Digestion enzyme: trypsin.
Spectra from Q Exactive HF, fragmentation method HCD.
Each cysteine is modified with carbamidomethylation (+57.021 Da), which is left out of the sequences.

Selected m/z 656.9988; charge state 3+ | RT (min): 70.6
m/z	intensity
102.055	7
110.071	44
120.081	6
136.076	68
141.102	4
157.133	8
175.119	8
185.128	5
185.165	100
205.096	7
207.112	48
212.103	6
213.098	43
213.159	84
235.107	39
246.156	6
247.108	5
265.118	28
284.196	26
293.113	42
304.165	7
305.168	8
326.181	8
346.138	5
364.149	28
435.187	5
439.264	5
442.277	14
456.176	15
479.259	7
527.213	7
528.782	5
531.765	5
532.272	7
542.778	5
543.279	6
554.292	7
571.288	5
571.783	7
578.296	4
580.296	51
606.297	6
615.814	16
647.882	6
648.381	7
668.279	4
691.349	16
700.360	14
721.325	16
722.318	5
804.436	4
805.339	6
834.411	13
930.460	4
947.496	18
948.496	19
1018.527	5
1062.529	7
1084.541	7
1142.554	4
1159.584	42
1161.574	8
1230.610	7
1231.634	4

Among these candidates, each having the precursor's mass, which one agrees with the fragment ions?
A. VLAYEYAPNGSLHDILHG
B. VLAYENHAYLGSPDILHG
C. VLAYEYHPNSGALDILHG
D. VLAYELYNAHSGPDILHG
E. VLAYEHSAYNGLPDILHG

A
Looking at matched b and y ions, we get 15 for A, 8 for B, 9 for C, 7 for D and 7 for E.

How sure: 99%
Fragment assignments: 213.098 (y2 +HG) | 326.181 (y3 +L) | 439.264 (y4 +I) | 554.292 (y5 +D) | 691.349 (y6 +H) | 804.436 (y7 +L) | 948.496 (y9 +GS) | 1062.529 (y10 +N) | 531.765 (y10²⁺) | 1159.584 (y11 +P) | 580.296 (y11²⁺) | 1230.610 (y12 +A) | 615.814 (y12²⁺) | 213.159 (b2 +VL) | 284.196 (b3 +A) | 1142.554 (y11-NH3) | 571.288 (y11-H2O²⁺) | 571.783 (y11-NH3²⁺) | 185.165 (a2) | 157.133 (int. LA-CO) | 185.128 (int. LA) | 207.112 (int. AY-CO) | 212.103 (int. PN) | 235.107 (int. AY) | 265.118 (int. YE-CO) | 293.113 (int. YE) | 346.138 (int. AYE-H2O) | 364.149 (int. AYE) | 456.176 (int. YEY) | 479.259 (int. LHDI) | 527.213 (int. AYEY) | 606.297 (int. PNGSLH) | 102.055 (imm. E) | 110.071 (imm. H) | 136.076 (imm. Y)